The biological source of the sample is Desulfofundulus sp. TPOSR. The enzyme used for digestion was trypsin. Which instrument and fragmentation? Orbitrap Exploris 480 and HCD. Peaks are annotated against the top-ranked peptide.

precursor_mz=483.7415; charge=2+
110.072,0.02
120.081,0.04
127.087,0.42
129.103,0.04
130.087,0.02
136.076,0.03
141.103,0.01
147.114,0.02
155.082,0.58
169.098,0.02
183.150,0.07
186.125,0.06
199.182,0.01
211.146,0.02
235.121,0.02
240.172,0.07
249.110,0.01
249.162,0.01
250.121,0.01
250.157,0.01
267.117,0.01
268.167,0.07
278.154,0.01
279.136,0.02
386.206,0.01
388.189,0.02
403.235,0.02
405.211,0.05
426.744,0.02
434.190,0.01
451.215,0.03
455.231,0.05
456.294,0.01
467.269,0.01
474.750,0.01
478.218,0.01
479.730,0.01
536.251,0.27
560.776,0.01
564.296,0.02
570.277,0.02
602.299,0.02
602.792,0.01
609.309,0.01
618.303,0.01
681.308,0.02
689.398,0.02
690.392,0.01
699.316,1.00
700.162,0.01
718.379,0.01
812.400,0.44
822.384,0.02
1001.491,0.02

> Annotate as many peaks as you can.
- 249.11: y2 +TE
- 405.21: y3 +R
- 536.25: y4 +M
- 699.32: y5 +Y
- 812.40: y6 +I
- 455.23: y7++ +P
- 155.08: b2 +GP
- 268.17: b3 +I
- 718.38: b6 +YMR
- 388.19: y3-NH3
- 681.31: y5-H2O
- 250.16: b3-H2O
- 127.09: a2
- 240.17: a3
- 183.15: internal PI-CO
- 211.15: internal PI
- 451.22: internal YMR
- 564.30: internal IYMR
- 136.08: Y immonium

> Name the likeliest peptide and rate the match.
GPIYMRTE, near certain, 99%

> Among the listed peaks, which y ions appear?
y2, y3, y4, y5, y6 and y7.

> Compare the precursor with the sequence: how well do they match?
Calc. m/z 483.7393, error +4.5 ppm.